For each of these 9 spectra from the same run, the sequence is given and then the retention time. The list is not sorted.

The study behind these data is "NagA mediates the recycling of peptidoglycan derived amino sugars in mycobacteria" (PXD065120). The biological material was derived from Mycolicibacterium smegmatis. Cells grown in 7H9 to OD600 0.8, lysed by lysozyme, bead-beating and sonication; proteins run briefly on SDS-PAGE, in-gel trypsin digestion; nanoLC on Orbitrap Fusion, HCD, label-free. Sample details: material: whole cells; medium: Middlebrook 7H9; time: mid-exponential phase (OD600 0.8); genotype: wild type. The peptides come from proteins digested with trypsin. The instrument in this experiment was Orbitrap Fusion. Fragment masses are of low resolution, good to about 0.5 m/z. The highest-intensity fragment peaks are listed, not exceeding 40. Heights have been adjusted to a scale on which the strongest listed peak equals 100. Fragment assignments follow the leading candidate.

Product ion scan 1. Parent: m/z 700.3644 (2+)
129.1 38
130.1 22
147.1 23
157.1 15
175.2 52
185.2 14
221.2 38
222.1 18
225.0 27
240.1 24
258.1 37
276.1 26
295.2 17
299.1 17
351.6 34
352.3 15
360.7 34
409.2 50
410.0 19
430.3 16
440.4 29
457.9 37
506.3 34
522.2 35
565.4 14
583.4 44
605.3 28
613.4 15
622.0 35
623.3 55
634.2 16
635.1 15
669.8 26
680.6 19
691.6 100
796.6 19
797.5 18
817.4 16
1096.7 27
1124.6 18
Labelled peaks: {"y1 +K": 147.1, "y2 +E": 276.1, "y5 +PPI": 583.4, "y6 +P": 680.6, "b4": 522.2, "b5 +T": 623.3, "b6²⁺ +P": 360.7, "b7 +P": 817.4, "b7²⁺": 409.2, "b8²⁺ +P": 457.9, "b9²⁺ +P": 506.3, "b10 +I": 1124.6, "y2-H2O": 258.1, "y5-H2O": 565.4, "y11-H2O²⁺": 613.4, "b5-H2O": 605.3, "a1": 129.1, "precursor-H2O²⁺": 691.6}
Shortlist: {"RSYDTPPPPIEK": 0.99}
RT: 27.8 min

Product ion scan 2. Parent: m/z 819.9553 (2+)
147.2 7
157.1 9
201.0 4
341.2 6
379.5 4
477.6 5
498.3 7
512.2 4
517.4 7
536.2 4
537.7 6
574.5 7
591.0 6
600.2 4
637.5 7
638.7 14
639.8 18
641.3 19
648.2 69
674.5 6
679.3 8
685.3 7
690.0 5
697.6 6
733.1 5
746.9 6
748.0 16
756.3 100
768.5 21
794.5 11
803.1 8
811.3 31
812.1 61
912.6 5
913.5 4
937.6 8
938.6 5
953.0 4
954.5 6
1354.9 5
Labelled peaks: {"y1 +K": 147.2, "y6": 685.3, "y8 +AR": 912.6, "y14": 1354.9, "b5": 498.3, "b10": 954.5, "b13²⁺ +PQD": 648.2, "b15²⁺ +VV": 746.9, "b10-NH3": 937.6, "precursor-H2O²⁺": 811.3, "b10-NH3 M+1": 938.6}
Shortlist: {"RQAAAASAARPQDVVK": 0.99}
RT: 21.7 min

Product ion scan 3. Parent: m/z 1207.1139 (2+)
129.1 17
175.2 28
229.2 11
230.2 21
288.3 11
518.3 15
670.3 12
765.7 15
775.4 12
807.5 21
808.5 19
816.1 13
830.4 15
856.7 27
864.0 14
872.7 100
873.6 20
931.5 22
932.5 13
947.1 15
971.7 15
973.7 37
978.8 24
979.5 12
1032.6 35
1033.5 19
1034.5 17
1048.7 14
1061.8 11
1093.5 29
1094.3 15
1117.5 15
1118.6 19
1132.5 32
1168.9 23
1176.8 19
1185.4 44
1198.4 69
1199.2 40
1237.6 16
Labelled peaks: {"y1 +R": 175.2, "y2 +L": 288.3, "y4 +ET": 518.3, "y7 +GAE": 775.4, "y8 +R": 931.5, "y10 +AD": 1117.5, "y15²⁺": 816.1, "y16²⁺ +L": 872.7, "y18²⁺ +PD": 978.8, "y20²⁺ +TK": 1093.5, "b2 +VE": 229.2, "b6": 670.3, "precursor-H2O²⁺": 1198.4, "y8 M+1": 932.5}
Shortlist: {"VETKPDLTPVTDADRGAEETLR": 0.99}
RT: 46.0 min

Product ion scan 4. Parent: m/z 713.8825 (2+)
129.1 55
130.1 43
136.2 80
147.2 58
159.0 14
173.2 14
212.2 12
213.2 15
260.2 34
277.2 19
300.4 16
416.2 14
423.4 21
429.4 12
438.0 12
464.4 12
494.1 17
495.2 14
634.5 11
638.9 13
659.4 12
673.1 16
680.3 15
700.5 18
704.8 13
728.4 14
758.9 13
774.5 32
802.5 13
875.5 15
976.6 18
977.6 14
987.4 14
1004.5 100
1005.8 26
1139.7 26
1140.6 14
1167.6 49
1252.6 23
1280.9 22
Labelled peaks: {"y1 +K": 147.2, "y2 +L": 260.2, "y3 +Y": 423.4, "b6": 774.5, "b7 +T": 875.5, "b8 +E": 1004.5, "b9 +Y": 1167.6, "y1-H2O": 129.1, "b3-NH3": 416.2, "y8-H2O or a8": 976.6, "precursor-H2O²⁺": 704.8, "imm(Y)": 136.2}
Shortlist: {"FREVLETEYLK": 0.98}
RT: 49.3 min

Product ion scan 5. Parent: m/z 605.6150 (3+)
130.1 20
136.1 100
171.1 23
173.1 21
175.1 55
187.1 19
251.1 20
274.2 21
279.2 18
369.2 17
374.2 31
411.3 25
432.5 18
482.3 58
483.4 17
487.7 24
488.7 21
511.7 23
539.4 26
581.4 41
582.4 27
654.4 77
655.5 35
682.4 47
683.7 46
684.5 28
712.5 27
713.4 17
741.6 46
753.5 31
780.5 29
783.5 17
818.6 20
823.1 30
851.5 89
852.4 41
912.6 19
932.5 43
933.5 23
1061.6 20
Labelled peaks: {"y1 +R": 175.1, "y3 +AQ": 374.2, "y7": 818.6, "y8²⁺ +R": 487.7, "y12²⁺": 741.6, "y13²⁺ +Y": 823.1, "y14²⁺ +G": 851.5, "b2 +LG": 171.1, "b12-H2O²⁺": 712.5, "imm(Y)": 136.1}
Shortlist: {"LGYDNYDRDLTDAQR": 0.99}
RT: 44.6 min

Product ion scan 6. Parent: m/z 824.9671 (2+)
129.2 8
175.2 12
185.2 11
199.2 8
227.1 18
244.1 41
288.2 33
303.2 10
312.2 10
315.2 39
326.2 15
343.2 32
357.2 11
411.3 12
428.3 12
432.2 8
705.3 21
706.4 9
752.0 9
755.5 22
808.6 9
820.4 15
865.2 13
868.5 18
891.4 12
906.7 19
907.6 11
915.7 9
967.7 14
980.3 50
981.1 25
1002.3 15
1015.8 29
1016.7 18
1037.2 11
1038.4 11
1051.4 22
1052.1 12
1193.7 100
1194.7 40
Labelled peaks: {"y1 +R": 175.2, "y2 +L": 288.2, "y7": 755.5, "y8 +L": 868.5, "y9 +V": 967.7, "y11 +PE": 1193.7, "b2 +AG": 129.2, "b3 +D": 244.1, "b4 +V": 343.2, "y14-H2O²⁺": 752.0, "b3-NH3": 227.1, "b4-NH3": 326.2, "a4": 315.2, "a5": 428.3, "y11 M+1": 1194.7}
Shortlist: {"AGDVIPEVLGPVVDLR": 0.99}
RT: 103.2 min

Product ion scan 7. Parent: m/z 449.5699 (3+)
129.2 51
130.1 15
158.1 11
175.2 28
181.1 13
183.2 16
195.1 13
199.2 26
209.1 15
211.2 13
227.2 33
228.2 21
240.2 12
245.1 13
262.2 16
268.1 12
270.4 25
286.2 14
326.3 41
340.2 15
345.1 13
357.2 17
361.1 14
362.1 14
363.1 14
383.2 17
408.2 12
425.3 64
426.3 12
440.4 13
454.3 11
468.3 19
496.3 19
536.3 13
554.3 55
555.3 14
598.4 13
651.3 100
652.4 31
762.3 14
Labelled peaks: {"y1 +R": 175.2, "y2 +S": 262.2, "y3 +Y": 425.3, "y4 +E": 554.3, "y5 +P": 651.3, "y5²⁺": 326.3, "b3 +VKE": 357.2, "b4 +P": 454.3, "y1-NH3": 158.1, "y2-NH3": 245.1, "y3-NH3": 408.2, "y4-H2O": 536.3, "b2-NH3": 211.2, "y4 M+1": 555.3, "y5 M+1": 652.4}
Shortlist: {"VKEPIEPEYSR": 0.99}
RT: 27.0 min

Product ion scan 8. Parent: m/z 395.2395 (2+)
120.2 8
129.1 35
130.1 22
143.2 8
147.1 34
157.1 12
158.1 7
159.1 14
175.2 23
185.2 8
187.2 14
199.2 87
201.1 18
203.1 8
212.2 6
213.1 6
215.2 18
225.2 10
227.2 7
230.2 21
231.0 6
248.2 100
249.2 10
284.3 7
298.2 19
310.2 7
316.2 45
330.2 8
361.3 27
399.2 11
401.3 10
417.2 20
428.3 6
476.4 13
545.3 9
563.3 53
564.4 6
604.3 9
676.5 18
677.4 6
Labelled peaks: {"y1 +K": 147.1, "y2 +T": 248.2, "y3 +I": 361.3, "y4 +D": 476.4, "y5 +S": 563.3, "y6 +L": 676.5, "b2 +LL": 227.2, "y1-H2O": 129.1, "y2-H2O": 230.2, "a2": 199.2, "y5 M+1": 564.4, "y6 M+1": 677.4}
Shortlist: {"LLSDITK": 0.99}
RT: 33.2 min

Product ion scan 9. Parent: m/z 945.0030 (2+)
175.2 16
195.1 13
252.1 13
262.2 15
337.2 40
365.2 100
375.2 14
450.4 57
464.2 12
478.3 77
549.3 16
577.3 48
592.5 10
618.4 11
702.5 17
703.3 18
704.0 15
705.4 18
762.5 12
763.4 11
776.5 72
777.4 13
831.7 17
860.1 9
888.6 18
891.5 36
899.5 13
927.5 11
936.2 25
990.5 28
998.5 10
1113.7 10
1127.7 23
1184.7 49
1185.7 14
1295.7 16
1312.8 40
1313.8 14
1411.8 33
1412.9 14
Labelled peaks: {"y1 +R": 175.2, "y2 +S": 262.2, "y3 +I": 375.2, "y6 +GSV": 618.4, "y8 +GT": 776.5, "y9 +D": 891.5, "y10 +V": 990.5, "y11 +H": 1127.7, "y12 +G": 1184.7, "y13 +Q": 1312.8, "y14 +V": 1411.8, "y16²⁺ +HI": 831.7, "y17²⁺ +G": 860.1, "y18²⁺ +G": 888.6, "b4": 365.2, "b5 +I": 478.3, "b6 +V": 577.3, "b7 +Q": 705.4, "b8 +G": 762.5, "b9 +H": 899.5, "b10 +V": 998.5, "b11 +D": 1113.7, "y7-NH3": 702.5, "y13-NH3": 1295.7, "a4": 337.2, "a5 or b9²⁺": 450.4, "precursor-H2O²⁺": 936.2, "y8 M+1": 777.4, "y12 M+1": 1185.7, "y13 M+1": 1313.8, "y14 M+1": 1412.9}
Shortlist: {"LGGHIVQGHVDGTGSVISR": 0.99}
RT: 31.8 min